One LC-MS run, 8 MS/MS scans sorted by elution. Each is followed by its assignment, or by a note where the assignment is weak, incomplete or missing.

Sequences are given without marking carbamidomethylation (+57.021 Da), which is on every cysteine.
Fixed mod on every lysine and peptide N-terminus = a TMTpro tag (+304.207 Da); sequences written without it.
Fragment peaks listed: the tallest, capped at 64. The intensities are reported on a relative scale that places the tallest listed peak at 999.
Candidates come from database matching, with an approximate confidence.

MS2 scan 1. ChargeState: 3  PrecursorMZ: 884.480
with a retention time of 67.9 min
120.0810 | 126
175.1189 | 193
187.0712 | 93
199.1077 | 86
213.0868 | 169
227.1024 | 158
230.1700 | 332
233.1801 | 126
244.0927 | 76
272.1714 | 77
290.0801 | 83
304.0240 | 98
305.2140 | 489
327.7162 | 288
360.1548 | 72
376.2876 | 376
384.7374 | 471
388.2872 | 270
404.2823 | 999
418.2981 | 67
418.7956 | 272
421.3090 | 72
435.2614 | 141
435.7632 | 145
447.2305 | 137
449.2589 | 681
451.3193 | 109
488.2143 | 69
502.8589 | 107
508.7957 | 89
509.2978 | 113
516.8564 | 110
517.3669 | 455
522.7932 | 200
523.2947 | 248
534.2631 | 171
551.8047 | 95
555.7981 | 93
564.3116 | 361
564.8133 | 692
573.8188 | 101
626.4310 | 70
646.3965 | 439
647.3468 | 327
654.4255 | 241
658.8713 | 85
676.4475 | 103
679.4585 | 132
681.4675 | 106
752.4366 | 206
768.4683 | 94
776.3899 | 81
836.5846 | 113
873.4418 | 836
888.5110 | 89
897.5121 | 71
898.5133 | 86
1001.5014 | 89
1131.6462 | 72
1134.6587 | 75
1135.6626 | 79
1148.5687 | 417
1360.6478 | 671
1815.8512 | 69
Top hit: VKPVGSDPDFQPELSGAGSR, probability 99%
Mods: only the fixed ones | Bond coverage: 12 of 19 | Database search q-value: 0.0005 | Protein match: Thioredoxin-like protein 1 (Txnl1, Q920J4) | Stretches of unproven order: P3-V4, G5-D7, P8-D9, G16-S19
Peak annotations: immonium F = 120.0810; y1 = 175.1189; internal PE-28 = 199.1077; internal DP = 213.0868; internal PE = 227.1024; intact tag = 305.2140; internal PDF = 360.1548; a1 = 376.2876; b1 = 404.2823; b2(2+) = 418.7956; y5 = 447.2305; internal PDFQ = 488.2143; b4(2+) = 516.8564; y6 = 534.2631; b7(2+) = 646.3965; y7 = 647.3468; b9(2+) = 752.4366; y8 = 776.3899; b2 = 836.5846; y9 = 873.4418; y10 = 1001.5014; y11 = 1148.5687; y13 = 1360.6478; y18 = 1815.8512

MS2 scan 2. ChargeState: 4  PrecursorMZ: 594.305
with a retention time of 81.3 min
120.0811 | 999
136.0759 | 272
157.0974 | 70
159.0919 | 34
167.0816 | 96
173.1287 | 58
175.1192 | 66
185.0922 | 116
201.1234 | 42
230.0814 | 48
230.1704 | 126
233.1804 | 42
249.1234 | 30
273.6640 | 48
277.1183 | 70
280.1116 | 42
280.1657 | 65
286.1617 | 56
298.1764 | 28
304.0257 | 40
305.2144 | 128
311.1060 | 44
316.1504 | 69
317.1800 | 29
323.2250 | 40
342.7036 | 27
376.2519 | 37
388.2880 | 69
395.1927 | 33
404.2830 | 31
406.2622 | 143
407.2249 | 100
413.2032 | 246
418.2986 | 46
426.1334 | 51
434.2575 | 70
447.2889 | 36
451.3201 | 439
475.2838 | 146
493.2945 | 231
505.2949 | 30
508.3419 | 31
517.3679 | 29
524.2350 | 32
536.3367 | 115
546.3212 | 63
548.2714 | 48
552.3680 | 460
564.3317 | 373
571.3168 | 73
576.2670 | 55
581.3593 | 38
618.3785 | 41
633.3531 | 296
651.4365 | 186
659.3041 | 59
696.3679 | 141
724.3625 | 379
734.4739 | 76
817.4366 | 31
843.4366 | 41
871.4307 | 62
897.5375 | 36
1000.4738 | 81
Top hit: TSACFEPSLDYM[+15.9949]VTK as its M+1 isotope, probability 99%
Mods: oxidation on M12 | Bond coverage: 9 of 14 | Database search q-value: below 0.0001 | Protein match: Carbamoyl-phosphate synthase [ammonia], mitochondrial (Cps1, P07756) | Stretches of unproven order: P7-M12
Peak annotations: immonium F = 120.0811; immonium Y = 136.0759; internal PS-28 = 157.0974; internal PS-18 = 167.0816; internal SL-28 = 173.1287; internal PS = 185.0922; internal SL = 201.1234; internal FE-28 = 249.1234; internal FE = 277.1183; internal PSL-18 = 280.1657; internal PSL = 298.1764; intact tag = 305.2144; internal YM[+15.9949] = 311.1060; internal SLD = 316.1504; b1 = 406.2622; internal PSLD = 413.2032; internal DYM[+15.9949] = 426.1334; y1 = 451.3201; b2-18 = 475.2838; b2 = 493.2945; a3 = 536.3367; b3-18 = 546.3212; y2 = 552.3680; b3 = 564.3317; internal PSLDY = 576.2670; y3 = 651.4365; a4 = 696.3679; b4 = 724.3625; y4-64 = 734.4739; a5 = 843.4366; b5 = 871.4307; y5-64 = 897.5375; b6 = 1000.4738

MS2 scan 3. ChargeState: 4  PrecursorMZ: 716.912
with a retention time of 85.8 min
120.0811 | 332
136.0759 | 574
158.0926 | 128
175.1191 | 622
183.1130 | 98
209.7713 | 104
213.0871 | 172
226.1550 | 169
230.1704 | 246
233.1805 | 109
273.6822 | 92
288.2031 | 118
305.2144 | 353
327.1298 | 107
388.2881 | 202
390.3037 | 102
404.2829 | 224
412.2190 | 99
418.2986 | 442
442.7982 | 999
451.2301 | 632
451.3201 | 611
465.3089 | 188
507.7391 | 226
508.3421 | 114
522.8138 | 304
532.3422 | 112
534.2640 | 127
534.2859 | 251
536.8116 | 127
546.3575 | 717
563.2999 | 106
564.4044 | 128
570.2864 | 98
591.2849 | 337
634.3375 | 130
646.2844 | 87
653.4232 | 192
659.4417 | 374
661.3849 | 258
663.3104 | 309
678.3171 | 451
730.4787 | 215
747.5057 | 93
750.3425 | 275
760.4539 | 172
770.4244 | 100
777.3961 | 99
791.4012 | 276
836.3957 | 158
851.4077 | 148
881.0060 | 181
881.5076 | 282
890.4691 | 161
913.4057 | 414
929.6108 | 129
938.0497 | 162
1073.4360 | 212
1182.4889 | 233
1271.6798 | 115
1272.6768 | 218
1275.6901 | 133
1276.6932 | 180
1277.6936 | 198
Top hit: VQEVLKEPDGGLVVLSGGGTSGR as its M+2 isotope, probability 99%
Mods: only the fixed ones | Bond coverage: 12 of 22 | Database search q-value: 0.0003 | Protein match: Glucokinase regulatory protein (Gckr, Q07071) | Stretches of unproven order: L5-K6, E7-G11, L12-V13, G18-G22
Peak annotations: y1-17 = 158.0926; y1 = 175.1191; intact tag = 305.2144; internal PDGG = 327.1298; b1 = 404.2829; b2 = 532.3422; y6 = 534.2640; y7 = 591.2849; b6(2+) = 653.4232; b3 = 661.3849; y8 = 678.3171; b4 = 760.4539; y9 = 791.4012; b11(2+) = 881.0060; b11(2+) 13C = 881.5076; y10 = 890.4691

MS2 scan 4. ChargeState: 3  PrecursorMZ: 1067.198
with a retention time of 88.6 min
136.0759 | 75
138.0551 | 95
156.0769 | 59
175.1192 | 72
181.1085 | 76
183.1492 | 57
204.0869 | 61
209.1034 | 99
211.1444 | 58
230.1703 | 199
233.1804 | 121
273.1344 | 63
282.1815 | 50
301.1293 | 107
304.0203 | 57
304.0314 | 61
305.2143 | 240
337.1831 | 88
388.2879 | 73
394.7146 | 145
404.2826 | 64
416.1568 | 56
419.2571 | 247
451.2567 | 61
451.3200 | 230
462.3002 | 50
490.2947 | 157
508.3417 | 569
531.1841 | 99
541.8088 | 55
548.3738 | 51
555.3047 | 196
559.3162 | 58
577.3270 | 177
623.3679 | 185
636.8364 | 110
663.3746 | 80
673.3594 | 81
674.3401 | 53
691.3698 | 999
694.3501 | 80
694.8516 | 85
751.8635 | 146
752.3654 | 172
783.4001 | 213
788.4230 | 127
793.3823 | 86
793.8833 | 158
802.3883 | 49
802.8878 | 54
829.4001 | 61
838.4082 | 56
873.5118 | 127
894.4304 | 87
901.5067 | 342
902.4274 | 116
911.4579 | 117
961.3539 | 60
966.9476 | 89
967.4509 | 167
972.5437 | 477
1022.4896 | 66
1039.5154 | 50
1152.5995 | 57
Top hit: NASNPLAHYDDTAEEILQQCDGK as its M+2 isotope, probability 99%
Mods: only the fixed ones | Bond coverage: 21 of 22 | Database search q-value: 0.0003 | Protein match: Cystathionine beta-synthase (Cbs, P32232) | Stretches of unproven order: A13-E14
Peak annotations: immonium Y = 136.0759; internal AH-28 = 181.1085; internal PL-28 = 183.1492; internal AH = 209.1034; internal PL = 211.1444; internal HY-28 = 273.1344; internal PLA = 282.1815; internal HY = 301.1293; intact tag = 305.2143; internal HYD = 416.1568; b1 = 419.2571; y1 = 451.3200; a2 = 462.3002; b2 = 490.2947; y2 = 508.3417; internal HYDD = 531.1841; b8(2+) = 555.3047; b3-18 = 559.3162; b3 = 577.3270; y3 = 623.3679; b9(2+) = 636.8364; a4 = 663.3746; b4-18 = 673.3594; b4-17 = 674.3401; b4 = 691.3698; b10(2+) = 694.3501; b10(2+) 13C = 694.8516; b11(2+) = 751.8635; b11(2+) 13C = 752.3654; y4 = 783.4001; b5 = 788.4230; b12-18(2+) = 793.3823; b12-18(2+) 13C = 793.8833; b12(2+) = 802.3883; b12(2+) 13C = 802.8878; b13-17(2+) = 829.4001; a6 = 873.5118; y5-17 = 894.4304; b6 = 901.5067; b14(2+) = 902.4274; y5 = 911.4579; b15(2+) = 966.9476; b15(2+) 13C = 967.4509; b7 = 972.5437; y6-17 = 1022.4896; y6 = 1039.5154; y7 = 1152.5995

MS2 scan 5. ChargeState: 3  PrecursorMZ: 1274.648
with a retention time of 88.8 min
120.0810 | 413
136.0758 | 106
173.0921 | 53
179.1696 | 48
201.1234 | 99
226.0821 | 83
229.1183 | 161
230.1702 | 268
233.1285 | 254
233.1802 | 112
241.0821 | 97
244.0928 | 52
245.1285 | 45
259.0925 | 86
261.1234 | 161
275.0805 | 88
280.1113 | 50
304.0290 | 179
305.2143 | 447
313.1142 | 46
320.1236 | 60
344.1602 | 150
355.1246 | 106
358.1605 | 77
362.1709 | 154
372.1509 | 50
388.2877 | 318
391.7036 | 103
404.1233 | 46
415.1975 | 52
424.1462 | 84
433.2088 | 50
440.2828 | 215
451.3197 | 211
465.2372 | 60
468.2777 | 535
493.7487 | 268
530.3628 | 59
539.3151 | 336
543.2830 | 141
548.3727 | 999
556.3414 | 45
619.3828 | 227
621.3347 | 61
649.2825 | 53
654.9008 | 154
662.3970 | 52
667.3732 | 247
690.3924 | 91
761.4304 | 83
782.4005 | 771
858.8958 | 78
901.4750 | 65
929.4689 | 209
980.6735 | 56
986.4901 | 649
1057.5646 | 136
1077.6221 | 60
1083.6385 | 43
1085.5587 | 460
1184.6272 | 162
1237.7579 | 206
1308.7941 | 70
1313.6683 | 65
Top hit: YAQDFGVVEENCFPYTATDAPCKPK as its M+2 isotope, probability 99%
Mods: only the fixed ones | Bond coverage: 14 of 24 | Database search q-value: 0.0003 | Protein match: Dipeptidyl peptidase 1 (Ctsc, P80067) | Stretches of unproven order: E10-D19, P21-C22
Peak annotations: immonium F = 120.0810; immonium Y = 136.0758; internal TA = 173.0921; internal VE-28 = 201.1234; internal VE = 229.1183; internal PY-28 = 233.1285; internal EE-18 = 241.0821; internal QD = 244.0928; internal FP = 245.1285; internal EE = 259.0925; internal PY = 261.1234; internal NC = 275.0805; intact tag = 305.2143; internal DFG = 320.1236; internal PYT-18 = 344.1602; internal VEE = 358.1605; internal PYT = 362.1709; internal ENC = 404.1233; internal PYTA = 433.2088; a1 = 440.2828; y1 = 451.3197; b1 = 468.2777; y2-18 = 530.3628; b2 = 539.3151; y2 = 548.3727; y5(2+) = 619.3828; internal PYTATD = 649.2825; y6(2+) = 654.9008; b3 = 667.3732; internal PCK = 690.3924; internal APCK = 761.4304; b4 = 782.4005; a5 = 901.4750; b5 = 929.4689; y3 = 980.6735; b6 = 986.4901; a7 = 1057.5646; b7 = 1085.5587; b8 = 1184.6272; y5 = 1237.7579; y6 = 1308.7941; b9 = 1313.6683

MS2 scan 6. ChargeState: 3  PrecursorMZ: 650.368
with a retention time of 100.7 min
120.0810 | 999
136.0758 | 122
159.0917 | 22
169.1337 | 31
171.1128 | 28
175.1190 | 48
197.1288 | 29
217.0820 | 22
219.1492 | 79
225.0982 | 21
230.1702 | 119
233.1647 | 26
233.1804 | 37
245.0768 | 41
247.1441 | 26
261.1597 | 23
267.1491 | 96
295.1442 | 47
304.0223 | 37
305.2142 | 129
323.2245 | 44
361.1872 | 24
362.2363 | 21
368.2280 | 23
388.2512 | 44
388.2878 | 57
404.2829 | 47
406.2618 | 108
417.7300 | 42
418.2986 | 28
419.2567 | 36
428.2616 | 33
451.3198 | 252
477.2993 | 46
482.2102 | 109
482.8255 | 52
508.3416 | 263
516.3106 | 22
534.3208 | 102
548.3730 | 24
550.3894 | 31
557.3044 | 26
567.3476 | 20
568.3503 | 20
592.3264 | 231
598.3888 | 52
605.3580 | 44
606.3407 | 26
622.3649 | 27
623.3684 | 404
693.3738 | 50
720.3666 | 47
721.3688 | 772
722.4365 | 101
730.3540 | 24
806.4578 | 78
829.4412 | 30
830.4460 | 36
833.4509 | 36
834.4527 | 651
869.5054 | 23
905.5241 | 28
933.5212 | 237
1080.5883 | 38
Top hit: TADELVFFVN[+0.9840]GK, probability 99%
Mods: deamidation on N10 | Bond coverage: 11 of 11 | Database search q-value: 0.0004 | Stretches of unproven order: none
Peak annotations: immonium F = 120.0810; internal DE-28 = 217.0820; internal VF-28 = 219.1492; internal DE = 245.0768; internal VF = 247.1441; internal FF-28 = 267.1491; internal FF = 295.1442; intact tag = 305.2142; b1 = 406.2618; y1 = 451.3198; b2 = 477.2993; y2 = 508.3416; b3 = 592.3264; y3-18 = 605.3580; y3-17 = 606.3407; y3 = 623.3684; a4 = 693.3738; b4 = 721.3688; y4 = 722.4365; a5 = 806.4578; b5 = 834.4527; y5 = 869.5054; a6 = 905.5241; b6 = 933.5212; b7 = 1080.5883

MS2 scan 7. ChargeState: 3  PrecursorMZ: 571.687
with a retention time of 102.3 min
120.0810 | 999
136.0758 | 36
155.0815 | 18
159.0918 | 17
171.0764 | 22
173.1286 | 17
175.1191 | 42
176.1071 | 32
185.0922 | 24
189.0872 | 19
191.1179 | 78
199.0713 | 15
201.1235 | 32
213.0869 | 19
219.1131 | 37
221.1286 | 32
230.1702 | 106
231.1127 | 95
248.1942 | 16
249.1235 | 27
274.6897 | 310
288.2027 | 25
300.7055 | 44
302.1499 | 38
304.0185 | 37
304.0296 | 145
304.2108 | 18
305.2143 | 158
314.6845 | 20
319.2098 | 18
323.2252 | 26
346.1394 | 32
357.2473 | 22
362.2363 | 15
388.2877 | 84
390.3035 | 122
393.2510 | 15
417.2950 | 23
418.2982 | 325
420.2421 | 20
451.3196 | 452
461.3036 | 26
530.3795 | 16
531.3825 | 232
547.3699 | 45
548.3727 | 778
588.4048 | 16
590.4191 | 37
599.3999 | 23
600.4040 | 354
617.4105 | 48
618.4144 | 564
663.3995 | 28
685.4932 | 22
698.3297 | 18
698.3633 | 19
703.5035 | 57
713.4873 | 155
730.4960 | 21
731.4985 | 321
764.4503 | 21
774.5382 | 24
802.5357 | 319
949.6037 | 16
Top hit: LLSLAFTDPK, probability 99%
Mods: only the fixed ones | Bond coverage: 9 of 9 | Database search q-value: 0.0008 | Protein match: Flavin-containing monooxygenase 5 (Fmo5, Q8K4C0) | Stretches of unproven order: none
Peak annotations: immonium F = 120.0810; internal LS-28 = 173.1286; internal DP-28 = 185.0922; internal AF-28 = 191.1179; internal LS = 201.1235; internal DP = 213.0869; internal AF = 219.1131; internal FT-28 = 221.1286; internal FT-18 = 231.1127; internal FT = 249.1235; y2(2+) = 274.6897; intact tag = 305.2143; a1 = 390.3035; b1 = 418.2982; y1 = 451.3196; b2 = 531.3825; y2 = 548.3727; a3 = 590.4191; b3-18 = 600.4040; b3 = 618.4144; y3 = 663.3995; a4 = 703.5035; b4-18 = 713.4873; b4 = 731.4985; y4 = 764.4503; a5 = 774.5382; b5 = 802.5357; b6 = 949.6037

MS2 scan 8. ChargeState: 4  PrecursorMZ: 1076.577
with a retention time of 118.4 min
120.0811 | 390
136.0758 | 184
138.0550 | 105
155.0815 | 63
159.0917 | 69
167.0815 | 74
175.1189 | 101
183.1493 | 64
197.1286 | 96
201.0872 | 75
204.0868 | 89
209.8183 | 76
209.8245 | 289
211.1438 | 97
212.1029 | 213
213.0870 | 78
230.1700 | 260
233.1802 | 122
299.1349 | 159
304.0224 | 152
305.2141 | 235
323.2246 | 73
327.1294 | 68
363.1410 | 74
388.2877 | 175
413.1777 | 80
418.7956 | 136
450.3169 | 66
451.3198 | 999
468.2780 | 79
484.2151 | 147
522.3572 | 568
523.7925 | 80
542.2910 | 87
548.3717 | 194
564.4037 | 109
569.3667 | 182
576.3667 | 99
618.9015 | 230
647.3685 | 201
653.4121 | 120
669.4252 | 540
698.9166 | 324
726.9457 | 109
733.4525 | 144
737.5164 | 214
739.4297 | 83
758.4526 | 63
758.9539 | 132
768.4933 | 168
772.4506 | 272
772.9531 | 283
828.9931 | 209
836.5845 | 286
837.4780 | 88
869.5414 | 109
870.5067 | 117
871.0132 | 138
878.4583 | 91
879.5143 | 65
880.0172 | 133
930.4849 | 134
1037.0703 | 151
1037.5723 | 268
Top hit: KVPGFVCFLTAEDVPNSNATGLFNDETVFAK as its M+3 isotope, probability 80%
Peak annotations: immonium F = 120.0811; internal PG = 155.0815; internal VP = 197.1286; internal AE = 201.0872; internal PN = 212.1029; internal PNS = 299.1349; intact tag = 305.2141; internal PNSN = 413.1777; b2(2+) = 418.7956; y1 = 451.3198; internal PNSNA = 484.2151; y2 = 522.3572; b5(2+) = 569.3667; b6(2+) = 618.9015; y3 = 669.4252; b7(2+) = 698.9166; b1 = 737.5164; y4 = 768.4933; b8(2+) = 772.4506; b8(2+) 13C = 772.9531; b9(2+) = 828.9931; b2 = 836.5845; y5 = 869.5414; b10-18(2+) = 870.5067; b10-18(2+) 13C = 871.0132; b10(2+) = 879.5143; b10(2+) 13C = 880.0172; b13(2+) = 1037.0703; b13(2+) 13C = 1037.5723

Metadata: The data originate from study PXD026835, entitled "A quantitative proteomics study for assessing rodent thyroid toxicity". Source organism: Rattus norvegicus. Sample conditions: strain: Wistar (RjHan:WI), male; material: liver; fraction: 2. Digestion of the proteins employed trypsin. Fragmentation was carried out by HCD, with Q Exactive HF as the instrument.